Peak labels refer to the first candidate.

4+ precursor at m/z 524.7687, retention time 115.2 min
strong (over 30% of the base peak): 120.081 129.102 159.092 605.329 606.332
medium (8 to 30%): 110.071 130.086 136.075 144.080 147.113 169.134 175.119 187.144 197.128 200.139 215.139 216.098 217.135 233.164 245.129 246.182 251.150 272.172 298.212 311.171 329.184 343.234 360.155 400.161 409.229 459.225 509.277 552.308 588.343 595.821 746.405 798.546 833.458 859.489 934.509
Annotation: 175.12 is y1 +R | 272.17 is y2 +P | 409.23 is y3 +H | 746.41 is y6 +SLH | 859.49 is y7 +L | 552.31 is y9^2 +PF | 595.82 is y10^2 +S | 216.10 is b3 +AGS | 329.18 is b4 +L | 311.17 is b4-H2O | 217.14 is int(PF-CO) | 245.13 is int(PF) | 251.15 is int(LH) | 110.07 is H immonium | 120.08 is F immonium | 136.08 is Y immonium | 159.09 is W immonium
What it could be: {"AGSLYWPMSPFLSLHHPR": "99%"}
Mods: none; Formula: C99H142N26O23S; Theoretical neutral mass: 2095.0462 Da; Intensity explained: 47%; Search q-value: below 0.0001; Measured neutral mass: 2095.046 Da

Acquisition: Source organism: Mus musculus. The study asks how changes in global protein synthesis rates alter protein degradation and dilution rates in mammalian cells. It combines live-cell imaging and modelling with label-free proteomics of mouse fibroblasts (NIH/3T3) and mouse embryonic stem cells (CGR8) treated with cycloheximide or DMSO vehicle. Protease: trypsin. MS instrument: Orbitrap Exploris 480 | fragmentation: HCD.